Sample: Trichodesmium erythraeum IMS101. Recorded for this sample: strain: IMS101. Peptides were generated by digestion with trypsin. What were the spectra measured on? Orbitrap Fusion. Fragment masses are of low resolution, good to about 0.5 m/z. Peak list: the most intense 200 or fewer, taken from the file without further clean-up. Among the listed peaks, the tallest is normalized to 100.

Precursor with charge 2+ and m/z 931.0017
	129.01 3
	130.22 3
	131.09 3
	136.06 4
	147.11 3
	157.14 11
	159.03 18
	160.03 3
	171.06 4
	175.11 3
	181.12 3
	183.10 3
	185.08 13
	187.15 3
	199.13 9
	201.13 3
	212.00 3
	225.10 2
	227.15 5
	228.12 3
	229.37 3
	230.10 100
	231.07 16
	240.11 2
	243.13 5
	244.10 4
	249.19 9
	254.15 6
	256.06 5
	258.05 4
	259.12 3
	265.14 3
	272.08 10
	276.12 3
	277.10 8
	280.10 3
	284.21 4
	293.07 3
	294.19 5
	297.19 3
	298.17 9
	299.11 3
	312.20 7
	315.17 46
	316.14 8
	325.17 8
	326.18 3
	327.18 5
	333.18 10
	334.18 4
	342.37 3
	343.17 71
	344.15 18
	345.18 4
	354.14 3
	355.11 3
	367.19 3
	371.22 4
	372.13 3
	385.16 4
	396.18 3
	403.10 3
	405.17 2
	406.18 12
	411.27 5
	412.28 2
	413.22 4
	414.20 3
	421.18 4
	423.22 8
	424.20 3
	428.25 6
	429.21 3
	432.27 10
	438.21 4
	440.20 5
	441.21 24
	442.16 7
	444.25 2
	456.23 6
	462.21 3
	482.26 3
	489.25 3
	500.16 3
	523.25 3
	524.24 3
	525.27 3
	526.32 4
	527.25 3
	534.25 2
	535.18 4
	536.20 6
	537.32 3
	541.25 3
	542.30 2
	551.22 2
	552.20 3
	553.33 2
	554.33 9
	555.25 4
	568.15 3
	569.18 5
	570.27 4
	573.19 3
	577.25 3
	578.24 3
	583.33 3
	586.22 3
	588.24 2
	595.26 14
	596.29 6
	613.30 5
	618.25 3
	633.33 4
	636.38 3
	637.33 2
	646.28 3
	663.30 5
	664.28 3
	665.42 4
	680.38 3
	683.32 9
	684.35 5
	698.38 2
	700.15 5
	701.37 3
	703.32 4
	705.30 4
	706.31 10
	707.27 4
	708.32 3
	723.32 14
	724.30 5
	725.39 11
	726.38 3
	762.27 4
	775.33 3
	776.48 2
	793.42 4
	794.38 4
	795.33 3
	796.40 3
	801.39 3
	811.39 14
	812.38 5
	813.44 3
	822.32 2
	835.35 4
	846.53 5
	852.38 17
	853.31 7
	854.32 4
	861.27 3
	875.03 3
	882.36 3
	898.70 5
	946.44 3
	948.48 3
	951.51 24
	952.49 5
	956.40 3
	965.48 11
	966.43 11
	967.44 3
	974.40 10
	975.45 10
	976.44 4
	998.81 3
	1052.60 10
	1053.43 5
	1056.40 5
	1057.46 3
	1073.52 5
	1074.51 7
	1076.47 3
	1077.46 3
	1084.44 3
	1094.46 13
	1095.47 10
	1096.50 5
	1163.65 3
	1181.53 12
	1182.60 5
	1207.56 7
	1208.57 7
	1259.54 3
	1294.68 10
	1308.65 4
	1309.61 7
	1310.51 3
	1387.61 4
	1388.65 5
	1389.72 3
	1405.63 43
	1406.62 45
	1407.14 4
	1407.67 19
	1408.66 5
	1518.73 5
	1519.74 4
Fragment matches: 147.11 = y1 | 276.12 = y2 | 333.18 = y3 | 432.27 = y4 | 595.26 = y5 | 723.32 = y6 | 852.38 = y7 | 965.48 = y8 | 1094.46 = y9 | 1207.56 = y10 | 1308.65 = y11 | 1405.63 = y12 | 1518.73 = y13 | 159.03 = b2 | 230.10 = b3 | 343.17 = b4 | 456.23 = b5 | 577.25 = y5-H2O | 578.24 = y5-NH3 | 705.30 = y6-H2O | 706.31 = y6-NH3 | 835.35 = y7-NH3 | 948.48 = y8-NH3 | 1076.47 = y9-H2O | 1077.46 = y9-NH3 | 1388.65 = y12-NH3 | 325.17 = b4-H2O | 438.21 = b5-H2O | 636.38 = b7-H2O | 131.09 = a2 | 428.25 = a5 | 525.27 = a6 | 315.17 = a4 or y3-H2O | 136.06 = immonium Y | 596.29 = y5 iso1 | 707.27 = y6-NH3 iso1 | 724.30 = y6 iso1 | 853.31 = y7 iso1 | 1095.47 = y9 iso1 | 1208.57 = y10 iso1 | 1389.72 = y12-NH3 iso1 | 1406.62 = y12 iso1 | 1519.74 = y13 iso1
Call: SAAIIPTIELEQYVGEK
Probability: 0.99
Formula: C84H137N19O28
Calculated mass: 1859.9880 Da
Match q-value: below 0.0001
From protein: Alpha-glucosidase (Tery_4624, Q10VX8)
Species: Trichodesmium erythraeum
Neutral mass: 1859.989 Da